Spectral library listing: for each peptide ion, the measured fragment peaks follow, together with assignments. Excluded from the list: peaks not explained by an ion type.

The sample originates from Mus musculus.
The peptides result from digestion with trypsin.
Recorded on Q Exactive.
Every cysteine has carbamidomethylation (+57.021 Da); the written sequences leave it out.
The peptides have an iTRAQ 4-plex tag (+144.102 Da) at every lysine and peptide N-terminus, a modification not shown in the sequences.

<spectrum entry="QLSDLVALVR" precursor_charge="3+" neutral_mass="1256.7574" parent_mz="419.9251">
<peak_mz>145.108 157.134 158.092 171.113 175.119 185.128 185.165 201.124 213.160 245.173 257.161 273.168 274.187 284.196 370.245 386.252 387.271 441.283 455.273 458.308 473.284 557.377 570.300 571.283 588.311 673.401 701.396</peak_mz>
<relInt>14 13 10 3 44 12 7 5 3 5 18 26 15 5 5 8 22 3 7 76 9 17 8 7 100 5 16</relInt>
<annotation>"tag ion" "internal AL-28" "y1-17" "internal VA" "y1" "internal AL" "internal LV-28" "internal LS" "internal LV" "a1" "y2-17" "b1" "y2" "internal LVA" "y3-17" "b2" "y3" "y4-17" "b3-18" "y4" "b3" "y5" "b4-18" "b4-17" "b4" "a5" "b5"</annotation>
</spectrum>
Estimated probability: 99%

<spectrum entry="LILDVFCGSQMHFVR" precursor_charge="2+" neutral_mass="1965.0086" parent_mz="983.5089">
<peak_mz>110.071 145.108 175.119 230.198 257.140 258.193 269.106 274.187 285.134 343.283 371.278 421.255 456.367 484.361 541.287 558.314 599.388 689.354 698.457 817.414 961.466 1121.497 1251.543 1268.566 1367.632 1482.661 1595.735 1596.729 1708.836</peak_mz>
<relInt>16 45 23 32 5 87 6 5 18 8 52 13 8 17 8 13 100 8 14 7 19 23 7 33 33 20 9 14 6</relInt>
<annotation>"Imm-H" "tag ion" "y1" "a1" "internal HF-28" "b1" "internal MH" "y2" "internal HF" "a2" "b2" "y3" "a3" "b3" "y4-17" "y4" "b4" "y5" "b5" "y6" "y8" "y9" "y10-17" "y10" "y11" "y12" "y13" "y13 iso1" "y14"</annotation>
</spectrum>
Estimated probability: 99%

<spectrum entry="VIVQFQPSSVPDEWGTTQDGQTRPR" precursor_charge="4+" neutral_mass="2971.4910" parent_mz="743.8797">
<peak_mz>101.071 120.081 145.109 175.119 185.092 213.087 244.177 254.113 272.124 272.171 276.134 342.129 357.261 357.703 428.335 456.330 584.389 697.374 701.845 714.401 731.458 766.366 859.515 872.405 1057.498</peak_mz>
<relInt>16 79 22 16 16 17 28 33 15 16 14 24 63 14 12 87 100 17 16 49 21 35 13 44 33</relInt>
<annotation>"Imm-Q" "Imm-F" "tag ion" "y1" "internal PS" "internal PD" "b1" "internal PSS-18" "internal PSS" "y2" "internal QF" "internal PDE" "b2" "y6(2+)" "a3" "b3" "b4" "y6-17" "y12(2+)" "y6" "b5" "y13(2+)" "b6" "y15(2+)" "y19(2+)"</annotation>
</spectrum>
Estimated probability: 99%